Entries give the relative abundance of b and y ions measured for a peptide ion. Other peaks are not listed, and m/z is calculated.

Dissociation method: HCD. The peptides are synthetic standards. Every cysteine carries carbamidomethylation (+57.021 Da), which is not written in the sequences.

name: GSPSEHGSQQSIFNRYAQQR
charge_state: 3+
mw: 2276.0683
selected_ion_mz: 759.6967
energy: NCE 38
mass: [1067.015,1018.488,974.972,935.481,910.451,841.922,813.411,769.895,705.865,665.337,641.836,598.320,595.247,541.778,502.273,431.236,411.222,303.178,175.119,145.061]
I: [570,2363,1231,122,4316,9999,2578,718,633,836,564,344,355,203,640,190,143,142,1804,143]
annotation: ["y18++","y17++","y16++","y7","y15++","y14++","y13++","y12++","y11++","y5","y10++","y9++","b6","y8++","y4","y3","y6++","y2","y1","b2"]

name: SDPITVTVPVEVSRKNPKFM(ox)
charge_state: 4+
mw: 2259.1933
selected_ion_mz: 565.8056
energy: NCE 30
mass: [924.506,910.499,873.982,824.448,773.924,724.390,714.367,686.719,675.864,626.329,561.808,538.269,516.285,514.251,483.262,413.203,313.122,300.119,203.066,166.053]
I: [1643,386,643,1333,737,9999,572,747,2079,5214,1424,607,398,296,9726,217,4611,404,1504,9672]
annotation: ["y16++","b17++","y15++","y14++","y13++","y12++","b7","y18+++","y11++","y10++","y9++","y4","y13+++","b5","y12+++","b4","y2","b3","b2","y1"]

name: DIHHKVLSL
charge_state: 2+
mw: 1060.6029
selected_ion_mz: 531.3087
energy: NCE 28
mass: [843.484,833.499,730.399,696.440,631.331,559.381,503.236,465.761,422.245,417.253,366.177,365.703,332.218,219.134,132.102,110.071]
I: [3298,1625,2568,6918,4133,3383,1567,9208,6547,9999,4633,1351,1559,7206,4338,2685]
annotation: ["b7","y7","b6","y6","b5","y5","b4","b8++","b7++","y7++","b3","b6++","y3","y2","y1","H immonium"]

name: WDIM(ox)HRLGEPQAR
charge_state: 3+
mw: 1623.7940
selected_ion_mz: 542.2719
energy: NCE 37
mass: [770.416,719.865,662.351,657.331,605.809,532.291,471.267,463.762,415.198,302.114,246.156,236.137,175.119]
I: [3447,3071,2961,3615,3269,6542,9999,2934,993,2690,920,1805,9945]
annotation: ["y7","y12++","y11++","y6","y10++","y9++","y4","y8++","b3","b2","y2","y4++","y1"]

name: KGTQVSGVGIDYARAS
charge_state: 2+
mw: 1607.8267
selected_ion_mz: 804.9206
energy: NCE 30
mass: [1322.670,1205.616,1194.611,1095.543,1042.553,1008.511,951.489,927.526,852.421,814.442,795.400,757.420,752.399,740.873,716.881,682.315,658.352,601.330,567.289,514.298,415.230,404.225,333.188,287.171,186.124,177.087,106.050]
I: [685,195,3188,9999,3086,4897,1205,951,7358,697,1101,3169,1427,344,2008,2336,818,1656,9696,3808,1039,776,721,1165,1299,512,850]
annotation: ["y13","b12","y12","y11","b11","y10","y9","b10","y8","b9","y7","b8","b15++","y15++","b14++","y6","b7","b6","y5","b5","b4","y4","y3","b3","b2","y2","y1"]

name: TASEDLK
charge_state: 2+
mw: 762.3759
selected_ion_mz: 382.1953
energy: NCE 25
mass: [662.336,591.298,504.266,504.194,375.224,331.671,296.153,260.197,260.124,173.092,147.113]
I: [2842,9999,482,167,710,117,127,3073,194,3552,1510]
annotation: ["y6","y5","y4","b5","y3","y6++","y5++","y2","b3","b2","y1"]

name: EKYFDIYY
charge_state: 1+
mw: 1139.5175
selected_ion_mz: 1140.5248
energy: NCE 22
mass: [959.451,796.388,683.304,568.277]
I: [9276,9999,2915,1324]
annotation: ["b7","b6","b5","b4"]

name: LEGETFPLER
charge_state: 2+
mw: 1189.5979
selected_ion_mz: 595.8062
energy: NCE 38
mass: [1077.521,948.479,891.457,762.414,661.367,514.298,417.246,304.162,300.155,243.134,175.119]
I: [2085,9999,1025,4724,2654,7846,818,687,1843,4689,8534]
annotation: ["y9","y8","y7","y6","y5","y4","y3","y2","b3","b2","y1"]

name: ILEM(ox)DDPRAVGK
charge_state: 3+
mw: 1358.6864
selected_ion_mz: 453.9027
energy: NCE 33
mass: [1133.526,1004.483,986.461,857.448,742.421,733.307,627.394,623.808,618.280,567.266,503.253,502.745,493.734,429.227,374.240,371.714,356.218,314.200,303.203,265.674,227.175,204.134,147.113]
I: [48,240,30,434,205,171,4675,856,58,986,456,831,58,123,197,173,199,9999,172,24,907,1373,825]
annotation: ["y10","y9","b8","y8","y7","b6","y6","y11++","b5","y10++","b4","y9++","b8++","y8++","y4","y7++","b3","y6++","y3","y5++","b2","y2","y1"]

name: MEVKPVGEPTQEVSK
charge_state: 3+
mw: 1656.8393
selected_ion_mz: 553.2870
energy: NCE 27
mass: [1170.600,974.479,870.439,788.415,763.907,741.396,699.385,691.362,684.375,663.324,649.851,590.314,585.804,537.277,484.250,462.256,435.723,394.711,360.159,333.213,261.090,234.145,147.113]
I: [1102,752,2937,5454,3259,585,3713,1231,521,359,991,897,1551,745,590,375,1911,9999,555,220,3376,438,798]
annotation: ["y11","y9","b8","y7","y14++","b7","y13++","y6","b6","b12++","y12++","y5","y11++","y10++","b9++","y4","b8++","y7++","b3","y3","b2","y2","y1"]

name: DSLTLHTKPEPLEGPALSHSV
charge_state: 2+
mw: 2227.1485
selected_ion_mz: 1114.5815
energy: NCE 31
mass: [1886.986,1799.954,1698.881,1686.870,1561.822,1518.780,1461.758,1460.774,1332.679,1122.579,1106.584,1057.068,1056.042,1013.552,1012.526,957.010,943.997,906.486,900.481,896.484,849.944,843.938,768.389,767.405,759.894,710.383,667.341,542.293,530.282,429.209,417.198,342.177,316.150]
I: [703,1500,1293,873,2751,815,4563,3213,9999,2519,4931,1269,2346,453,2003,685,1056,837,526,5454,1889,1667,5961,4858,731,1732,5073,1548,852,3278,2883,5497,1040]
annotation: ["b18","b17","y16","b16","y15","b14","b13","y14","y13","b10","y11","y20++","b20++","y19++","b19++","y18++","b18++","y17++","b17++","b8","y16++","b16++","b7","y8","b14++","y7","b6","y5","b5","y4","b4","y3","b3"]

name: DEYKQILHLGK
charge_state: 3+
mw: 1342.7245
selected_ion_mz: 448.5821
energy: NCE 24
mass: [890.462,808.504,777.378,680.445,664.294,599.317,567.361,550.335,536.235,514.264,468.803,454.277,389.193,317.218,284.184,245.077,227.642,204.134,147.113]
I: [1255,1066,3032,1145,2409,1312,2790,9999,604,2116,2452,6049,544,1909,819,3386,1382,1461,1935]
annotation: ["b7","y7","b6","y6","b5","b10++","y5","y9++","b4","b8++","y8++","y4","b6++","y3","y5++","b2","y4++","y2","y1"]